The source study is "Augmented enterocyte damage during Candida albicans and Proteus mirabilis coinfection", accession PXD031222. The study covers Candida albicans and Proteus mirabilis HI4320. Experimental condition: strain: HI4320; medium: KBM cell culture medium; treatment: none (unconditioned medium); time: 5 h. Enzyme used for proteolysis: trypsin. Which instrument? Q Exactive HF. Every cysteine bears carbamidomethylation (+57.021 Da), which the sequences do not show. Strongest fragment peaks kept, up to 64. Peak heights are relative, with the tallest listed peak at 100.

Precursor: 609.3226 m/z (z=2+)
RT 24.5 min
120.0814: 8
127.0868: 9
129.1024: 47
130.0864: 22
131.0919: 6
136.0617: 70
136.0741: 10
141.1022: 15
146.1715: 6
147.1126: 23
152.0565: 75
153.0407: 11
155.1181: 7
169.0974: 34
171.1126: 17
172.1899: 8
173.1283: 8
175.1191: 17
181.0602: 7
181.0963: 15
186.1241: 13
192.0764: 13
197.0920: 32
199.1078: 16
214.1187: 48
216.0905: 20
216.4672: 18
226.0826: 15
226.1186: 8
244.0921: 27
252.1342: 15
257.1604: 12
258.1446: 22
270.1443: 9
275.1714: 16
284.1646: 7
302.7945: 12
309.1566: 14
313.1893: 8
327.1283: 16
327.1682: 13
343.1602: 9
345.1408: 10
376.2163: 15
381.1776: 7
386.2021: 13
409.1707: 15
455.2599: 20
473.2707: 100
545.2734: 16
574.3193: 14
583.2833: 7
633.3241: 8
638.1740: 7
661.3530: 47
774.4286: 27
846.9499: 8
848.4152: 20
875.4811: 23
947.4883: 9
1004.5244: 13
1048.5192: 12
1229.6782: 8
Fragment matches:
- y1 +K, 147.1126
- y2 +Q, 275.1714
- y3 +T, 376.2163
- y4 +P, 473.2707
- y5 +T, 574.3193
- y6 +S, 661.3530
- y7 +L, 774.4286
- y8 +T, 875.4811
- y9 +E, 1004.5244
- b2 +VN, 214.1187
- b3 +E, 343.1602
- y1-18, 129.1024
- y1-17, 130.0864
- y2-18, 257.1604
- y2-17, 258.1446
- y4-18, 455.2599
- b2-17, 197.0920
- a2, 186.1241
- internal PTQ-18, 309.1566
- internal NET-18, 327.1283
- internal PTQ, 327.1682
- internal NET, 345.1408
Plausible peptides:
- VNETLSTPTQK, probability 99%
Molecular formula: C51H88N14O20
Cleavages seen: 9 of 10
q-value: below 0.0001
Observed mass: 1216.631 Da
Order taken from the database: V1-N2